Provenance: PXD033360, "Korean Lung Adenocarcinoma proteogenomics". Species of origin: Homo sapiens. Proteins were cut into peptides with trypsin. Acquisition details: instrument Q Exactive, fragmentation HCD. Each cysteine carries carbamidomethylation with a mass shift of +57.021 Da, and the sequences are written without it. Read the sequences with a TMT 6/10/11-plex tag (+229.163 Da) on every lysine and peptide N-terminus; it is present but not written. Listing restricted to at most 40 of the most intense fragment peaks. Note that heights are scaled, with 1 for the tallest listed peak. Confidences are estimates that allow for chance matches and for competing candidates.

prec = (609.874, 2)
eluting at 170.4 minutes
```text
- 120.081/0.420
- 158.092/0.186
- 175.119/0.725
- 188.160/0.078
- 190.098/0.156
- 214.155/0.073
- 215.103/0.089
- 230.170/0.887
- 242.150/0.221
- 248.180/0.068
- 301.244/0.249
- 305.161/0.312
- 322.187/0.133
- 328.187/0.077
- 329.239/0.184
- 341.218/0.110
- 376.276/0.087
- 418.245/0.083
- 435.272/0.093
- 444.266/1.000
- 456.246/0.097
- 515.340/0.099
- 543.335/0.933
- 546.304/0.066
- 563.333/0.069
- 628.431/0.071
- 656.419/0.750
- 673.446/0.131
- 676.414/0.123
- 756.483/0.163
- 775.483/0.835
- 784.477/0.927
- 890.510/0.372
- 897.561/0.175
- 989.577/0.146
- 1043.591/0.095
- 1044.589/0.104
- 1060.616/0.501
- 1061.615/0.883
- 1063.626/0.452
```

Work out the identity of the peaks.
- imm(F), 120.08
- y1-NH3+, 158.09
- y1+, 175.12
- LQ-CO internal, 214.16
- DV internal, 215.10
- whole tag, 230.17
- LQ internal, 242.15
- a1+, 301.24
- y2-NH3+, 305.16
- y2+, 322.19
- DVL internal, 328.19
- b1+, 329.24
- VLQ internal, 341.22
- y3-NH3+, 418.25
- y3+, 435.27
- b2+, 444.27
- DVLQ internal, 456.25
- a3+, 515.34
- b3+, 543.34
- y4-NH3+, 546.30
- y4+, 563.33
- b4+, 656.42
- y5+, 676.41
- a5+, 756.48
- y6+, 775.48
- b5+, 784.48
- y7+, 890.51
- b6+, 897.56

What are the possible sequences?
VDVLQIFR
Conf.: 99%

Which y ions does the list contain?
y1, y2, y3, y4, y5, y6 and y7.

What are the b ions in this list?
b1, b2, b3, b4, b5 and b6.